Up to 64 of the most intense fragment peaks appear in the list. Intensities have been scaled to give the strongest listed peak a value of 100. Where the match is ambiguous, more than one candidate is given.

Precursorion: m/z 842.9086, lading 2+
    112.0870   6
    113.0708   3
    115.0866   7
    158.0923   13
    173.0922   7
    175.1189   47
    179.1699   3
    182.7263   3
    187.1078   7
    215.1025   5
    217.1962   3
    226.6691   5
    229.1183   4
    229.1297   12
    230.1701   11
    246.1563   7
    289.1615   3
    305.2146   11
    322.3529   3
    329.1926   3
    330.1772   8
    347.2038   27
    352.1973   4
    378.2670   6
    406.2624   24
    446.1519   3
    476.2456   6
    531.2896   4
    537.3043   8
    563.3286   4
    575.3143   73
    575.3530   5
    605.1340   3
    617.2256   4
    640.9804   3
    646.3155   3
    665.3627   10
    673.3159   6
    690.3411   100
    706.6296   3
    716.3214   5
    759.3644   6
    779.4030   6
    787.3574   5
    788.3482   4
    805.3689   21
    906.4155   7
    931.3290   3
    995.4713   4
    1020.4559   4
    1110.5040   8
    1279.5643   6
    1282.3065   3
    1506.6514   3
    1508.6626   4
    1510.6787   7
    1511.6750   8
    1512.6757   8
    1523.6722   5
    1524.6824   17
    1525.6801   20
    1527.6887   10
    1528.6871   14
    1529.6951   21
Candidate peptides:
#1 [TMTpro]-TMQNTN[Deamidated]DVETAR [0.99]
Molecular formula: C61[13C]7H114N18[15N]2O27S
Mass error: -1.9 ppm
Intensity explained: 69%
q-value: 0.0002
Protein: Catenin beta-1 (CTNNB1, P35222)
Residues: 201-212
Species: Homo sapiens
Precursor neutral mass: 1683.803 Da
Order not fixed by the main ion series: none
Annotation: 112.0870 (Imm-R-NH3); 158.0923 (y1-NH3); 173.0922 (int. TA); 175.1189 (y1); 187.1078 (int. DV-CO); 215.1025 (int. DV); 229.1183 (int. VE); 229.1297 (y2-NH3); 246.1563 (y2); 305.2146 (tag ion); 329.1926 (y3-H2O); 330.1772 (y3-NH3); 347.2038 (y3); 378.2670 (a1); 406.2624 (b1); 446.1519 (int. NTN[Deamidated]D); 476.2456 (y4); 537.3043 (b2); 575.3143 (y5); 665.3627 (b3); 673.3159 (y6-NH3); 690.3411 (y6); 779.4030 (b4); 787.3574 (y7-H2O); 788.3482 (y7-NH3); 805.3689 (y7); 906.4155 (y8); 995.4713 (b6); 1020.4559 (y9); 1110.5040 (b7); 1279.5643 (y11)

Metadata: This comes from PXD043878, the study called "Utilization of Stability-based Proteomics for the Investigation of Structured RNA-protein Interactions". Organism(s): Homo sapiens. Sample conditions: strain: LNCaP; material: nuclear lysate. Cleaved with trypsin. Fragmentation by HCD; spectra measured on Orbitrap Exploris 480.